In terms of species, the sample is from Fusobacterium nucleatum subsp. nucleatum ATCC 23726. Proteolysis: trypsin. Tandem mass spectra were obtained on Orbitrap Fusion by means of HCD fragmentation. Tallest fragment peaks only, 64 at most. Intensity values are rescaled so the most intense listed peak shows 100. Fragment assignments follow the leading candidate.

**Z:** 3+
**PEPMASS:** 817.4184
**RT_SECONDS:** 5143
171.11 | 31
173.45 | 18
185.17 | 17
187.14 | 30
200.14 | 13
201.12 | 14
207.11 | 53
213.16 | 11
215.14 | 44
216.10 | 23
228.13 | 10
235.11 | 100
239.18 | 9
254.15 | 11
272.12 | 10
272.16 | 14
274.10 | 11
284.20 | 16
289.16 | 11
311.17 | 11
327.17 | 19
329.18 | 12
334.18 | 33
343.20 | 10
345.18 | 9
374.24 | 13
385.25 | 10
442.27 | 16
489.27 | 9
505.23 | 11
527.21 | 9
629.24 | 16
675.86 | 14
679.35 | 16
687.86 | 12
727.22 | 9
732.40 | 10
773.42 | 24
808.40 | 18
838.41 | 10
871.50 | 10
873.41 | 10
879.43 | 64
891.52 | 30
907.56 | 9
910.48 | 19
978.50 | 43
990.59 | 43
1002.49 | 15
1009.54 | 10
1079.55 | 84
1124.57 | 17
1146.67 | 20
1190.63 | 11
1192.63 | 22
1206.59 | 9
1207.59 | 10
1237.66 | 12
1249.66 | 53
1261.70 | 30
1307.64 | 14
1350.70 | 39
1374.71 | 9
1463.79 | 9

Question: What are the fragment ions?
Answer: 235.11 -> b(2); 207.11 -> a(2); 334.18 -> b(3); 773.42 -> y(7); 910.48 -> y(8); 1124.57 -> y(10); 679.35 -> y(12)-NH3²⁺; 1002.49 -> y(18)²⁺; 374.24 -> y(3); 329.18 -> ITN internal; 1237.66 -> y(11); 687.86 -> y(12)²⁺; 311.17 -> ITN-H2O internal; 1009.54 -> y(9); 838.41 -> y(15)²⁺; 489.27 -> y(4); 1374.71 -> y(12)

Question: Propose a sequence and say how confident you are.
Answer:
* YAVITNIDADHLDVHGNLDNIK (prob. 99%)
Probably mixed in: VALTGLTVAENFRDK (2+, m/z 817.45): 171.11 -> b(2); 284.20 -> b(3); 385.25 -> b(4); 442.27 -> b(5); 808.40 -> y(6); 879.43 -> y(7); 978.50 -> y(8); 1079.55 -> y(9); 1192.63 -> y(10); 1249.66 -> y(11); 1350.70 -> y(12); 1463.79 -> y(13)